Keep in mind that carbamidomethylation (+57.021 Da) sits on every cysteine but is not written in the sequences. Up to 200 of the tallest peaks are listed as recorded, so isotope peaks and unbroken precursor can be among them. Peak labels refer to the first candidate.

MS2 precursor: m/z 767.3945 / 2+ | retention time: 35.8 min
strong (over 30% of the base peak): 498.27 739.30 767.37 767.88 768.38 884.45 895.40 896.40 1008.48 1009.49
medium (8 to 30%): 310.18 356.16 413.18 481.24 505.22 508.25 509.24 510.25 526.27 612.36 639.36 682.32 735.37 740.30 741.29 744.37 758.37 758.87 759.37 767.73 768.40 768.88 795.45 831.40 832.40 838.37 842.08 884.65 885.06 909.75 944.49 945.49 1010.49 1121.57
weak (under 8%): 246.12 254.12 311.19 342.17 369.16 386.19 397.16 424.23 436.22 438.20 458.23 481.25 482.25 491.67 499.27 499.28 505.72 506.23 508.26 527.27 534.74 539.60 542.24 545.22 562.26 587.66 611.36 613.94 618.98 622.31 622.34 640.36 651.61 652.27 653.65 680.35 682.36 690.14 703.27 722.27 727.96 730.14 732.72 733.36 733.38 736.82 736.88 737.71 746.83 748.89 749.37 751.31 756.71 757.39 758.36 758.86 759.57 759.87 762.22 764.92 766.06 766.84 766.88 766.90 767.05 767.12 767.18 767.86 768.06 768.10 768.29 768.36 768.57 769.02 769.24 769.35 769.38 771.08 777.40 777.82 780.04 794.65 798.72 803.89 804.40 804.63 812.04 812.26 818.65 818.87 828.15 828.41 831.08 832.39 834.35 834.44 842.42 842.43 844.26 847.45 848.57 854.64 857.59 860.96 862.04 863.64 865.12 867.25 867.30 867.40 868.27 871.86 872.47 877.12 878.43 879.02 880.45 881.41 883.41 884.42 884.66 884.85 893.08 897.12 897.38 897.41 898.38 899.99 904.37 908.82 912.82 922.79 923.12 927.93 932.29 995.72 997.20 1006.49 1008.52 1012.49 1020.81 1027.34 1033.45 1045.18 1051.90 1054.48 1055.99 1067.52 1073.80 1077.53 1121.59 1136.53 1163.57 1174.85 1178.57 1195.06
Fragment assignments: 505.22 y4; 652.27 y5 +M[Oxidation]; 739.30 y6 +S; 838.37 y7 +V; 895.40 y8 +G; 1008.48 y9 +L; 1121.57 y10 +I; 1178.57 y11 +G; 682.32 y13^2 +AN; 356.16 b4; 413.18 b5 +G; 526.27 b6 +I; 639.36 b7 +L; 795.45 b9 +GV; 508.25 b6-H2O; 509.24 b6-NH3; 622.31 b7-NH3; 777.40 b9-H2O; 1012.49 b11-NH3; 498.27 a6; 758.37 precursor-H2O^2; 527.27 b6 isotope; 640.36 b7 isotope; 740.30 y6 isotope; 896.40 y8 isotope
Putative peptide: IGANGILGVSM[Oxidation]AVCR
Conf.: 99%
PTMs: oxidation on M11
Formula: C63H112N20O20S2
Monoisotopic mass: 1532.7803 Da
Share of listed intensity explained: 29%
Bond coverage: 9 of 14
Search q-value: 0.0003
Protein match: phosphopyruvate hydratase (eno02, Q9LEK7)
Position in protein: 106-120
Stretches of unproven order: I1-G2, A3-N4, A12-R15

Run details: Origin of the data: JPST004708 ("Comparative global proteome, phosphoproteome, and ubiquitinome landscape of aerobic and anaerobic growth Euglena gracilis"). Material from Euglena gracilis was analysed. Sample conditions: strain: NIES-48; material: cells; treatment: aerobic; medium: nitrogen-free modified Cramer-Myers medium pH 3.5; extract: K-epsilon-GG ubiquitin remnant peptide enrichment; method: timsTOF HT, 60 min gradient, DDA. Peptides were generated by digestion with trypsin. Fragment m/z values are accurate only to about 0.5.